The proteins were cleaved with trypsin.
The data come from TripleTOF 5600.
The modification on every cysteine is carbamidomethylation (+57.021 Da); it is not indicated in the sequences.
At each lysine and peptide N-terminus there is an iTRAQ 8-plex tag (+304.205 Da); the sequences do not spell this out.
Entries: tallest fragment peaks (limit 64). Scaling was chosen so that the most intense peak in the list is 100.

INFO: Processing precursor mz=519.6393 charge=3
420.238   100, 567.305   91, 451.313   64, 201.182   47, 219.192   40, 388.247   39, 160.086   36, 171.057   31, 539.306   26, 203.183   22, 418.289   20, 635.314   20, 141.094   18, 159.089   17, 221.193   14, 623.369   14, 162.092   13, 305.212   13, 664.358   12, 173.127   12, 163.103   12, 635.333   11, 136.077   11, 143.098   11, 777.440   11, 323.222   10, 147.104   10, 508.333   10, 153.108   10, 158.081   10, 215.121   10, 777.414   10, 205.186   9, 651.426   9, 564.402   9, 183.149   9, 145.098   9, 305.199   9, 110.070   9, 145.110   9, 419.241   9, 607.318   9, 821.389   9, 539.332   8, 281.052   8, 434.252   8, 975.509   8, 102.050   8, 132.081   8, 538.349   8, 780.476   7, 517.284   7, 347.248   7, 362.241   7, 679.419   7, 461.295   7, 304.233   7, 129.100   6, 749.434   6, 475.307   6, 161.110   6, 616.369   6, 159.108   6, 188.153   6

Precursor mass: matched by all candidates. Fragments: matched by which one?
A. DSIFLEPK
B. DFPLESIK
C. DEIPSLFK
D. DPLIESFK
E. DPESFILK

B fits best.

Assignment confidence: 99%
Fragment assignments:
mz,ion
420.238,b1
567.305,b2
451.313,y1
539.306,a2
305.212,cleaved tag
664.358,b3
777.440,b4
651.426,y3
564.402,y2
975.509,b6-H2O
780.476,y4